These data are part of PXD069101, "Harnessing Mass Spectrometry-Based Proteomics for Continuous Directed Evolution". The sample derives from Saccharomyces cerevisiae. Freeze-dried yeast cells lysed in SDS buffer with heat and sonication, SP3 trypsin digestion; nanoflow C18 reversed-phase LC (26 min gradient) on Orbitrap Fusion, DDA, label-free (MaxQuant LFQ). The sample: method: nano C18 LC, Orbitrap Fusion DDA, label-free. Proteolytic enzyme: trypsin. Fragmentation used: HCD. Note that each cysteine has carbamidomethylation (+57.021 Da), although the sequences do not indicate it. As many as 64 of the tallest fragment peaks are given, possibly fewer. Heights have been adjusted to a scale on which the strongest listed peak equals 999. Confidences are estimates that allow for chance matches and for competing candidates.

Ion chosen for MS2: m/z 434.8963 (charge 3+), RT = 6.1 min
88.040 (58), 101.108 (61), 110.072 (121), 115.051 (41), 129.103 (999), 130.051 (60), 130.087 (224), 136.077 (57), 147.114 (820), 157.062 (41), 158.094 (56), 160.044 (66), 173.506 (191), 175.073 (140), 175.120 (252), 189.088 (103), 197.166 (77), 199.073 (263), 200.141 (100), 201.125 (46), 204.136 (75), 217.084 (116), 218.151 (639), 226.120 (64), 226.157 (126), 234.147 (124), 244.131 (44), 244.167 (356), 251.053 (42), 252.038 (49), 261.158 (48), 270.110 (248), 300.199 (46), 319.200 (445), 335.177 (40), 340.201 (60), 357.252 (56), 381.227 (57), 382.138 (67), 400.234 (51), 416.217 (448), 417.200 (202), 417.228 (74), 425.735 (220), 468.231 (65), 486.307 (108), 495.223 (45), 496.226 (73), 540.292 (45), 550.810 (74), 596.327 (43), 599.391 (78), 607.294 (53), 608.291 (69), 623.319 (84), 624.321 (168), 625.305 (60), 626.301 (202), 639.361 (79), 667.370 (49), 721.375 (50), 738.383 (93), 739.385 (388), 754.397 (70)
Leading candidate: DSSNDAVKPNKK (90%)
PTMs: none
Elemental formula: C53H91N17O21
Theoretical neutral mass: 1301.6575 Da
Share of listed intensity explained: 27%
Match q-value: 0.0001
Source protein: Threonine--tRNA ligase, cytoplasmic (THS1, P04801)
Protein positions: 19-30
Organism: Saccharomyces cerevisiae
Precursor neutral mass: 1301.667 Da
Residues whose order the peaks leave open: D1-S2, S3-K8, P9-K11
Identified fragments:
- a1, 88.04
- Imm-K, 101.11
- y1-H2O, 129.10
- y1-NH3, 130.09
- y1, 147.11
- a2, 175.07
- y4, 486.31
- y10++, 550.81